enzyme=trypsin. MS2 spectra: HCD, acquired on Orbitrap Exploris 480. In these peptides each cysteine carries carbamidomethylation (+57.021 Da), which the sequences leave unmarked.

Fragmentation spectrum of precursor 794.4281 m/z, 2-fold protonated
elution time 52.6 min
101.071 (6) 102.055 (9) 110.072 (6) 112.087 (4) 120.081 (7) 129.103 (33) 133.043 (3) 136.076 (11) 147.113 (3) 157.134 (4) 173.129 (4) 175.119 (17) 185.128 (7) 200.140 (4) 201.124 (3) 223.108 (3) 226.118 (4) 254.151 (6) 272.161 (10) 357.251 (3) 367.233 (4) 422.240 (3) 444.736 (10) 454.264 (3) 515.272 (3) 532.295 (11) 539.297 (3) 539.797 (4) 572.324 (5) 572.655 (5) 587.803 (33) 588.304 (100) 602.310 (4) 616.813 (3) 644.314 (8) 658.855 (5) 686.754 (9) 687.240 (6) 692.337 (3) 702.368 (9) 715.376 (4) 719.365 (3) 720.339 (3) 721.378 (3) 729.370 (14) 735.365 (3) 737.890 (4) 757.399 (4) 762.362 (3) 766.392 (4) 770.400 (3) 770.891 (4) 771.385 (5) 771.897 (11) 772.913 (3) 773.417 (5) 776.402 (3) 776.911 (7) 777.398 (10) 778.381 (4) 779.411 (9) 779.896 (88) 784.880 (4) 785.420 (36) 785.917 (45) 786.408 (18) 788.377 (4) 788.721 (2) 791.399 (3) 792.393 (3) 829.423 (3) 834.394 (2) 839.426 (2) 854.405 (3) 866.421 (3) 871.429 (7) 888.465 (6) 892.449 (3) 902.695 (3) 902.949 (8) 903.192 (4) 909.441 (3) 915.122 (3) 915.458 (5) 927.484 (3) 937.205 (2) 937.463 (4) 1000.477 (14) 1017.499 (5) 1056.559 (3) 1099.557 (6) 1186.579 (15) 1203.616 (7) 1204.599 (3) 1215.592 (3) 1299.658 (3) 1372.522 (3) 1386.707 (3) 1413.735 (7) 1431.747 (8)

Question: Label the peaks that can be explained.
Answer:
102.055 E immonium
112.087 R-NH3 immonium
157.134 a2
175.119 y1
185.128 b2
254.151 b3-H2O
272.161 b3
367.233 b4-H2O
444.736 y7++
454.264 b5-H2O
515.272 y4-NH3
532.295 y4
602.310 y10++
644.314 y5-NH3
658.855 y11++
702.368 y12++
729.370 y13-NH3++
737.890 y13++
757.399 y6-NH3
785.420 precursor-H2O++
785.917 precursor-NH3++
888.465 y7
1000.477 y8-NH3
1017.499 y8
1056.559 b10
1099.557 y9-NH3
1186.579 y10-NH3
1203.616 y10
1299.658 y11-NH3
1386.707 y12-NH3
1413.735 b13

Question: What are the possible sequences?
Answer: LASISVENIESNRR - 0.99

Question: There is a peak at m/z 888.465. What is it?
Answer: What appears at m/z 888.465 is y7, namely the last 7 residues (NIESNRR), charge 1+.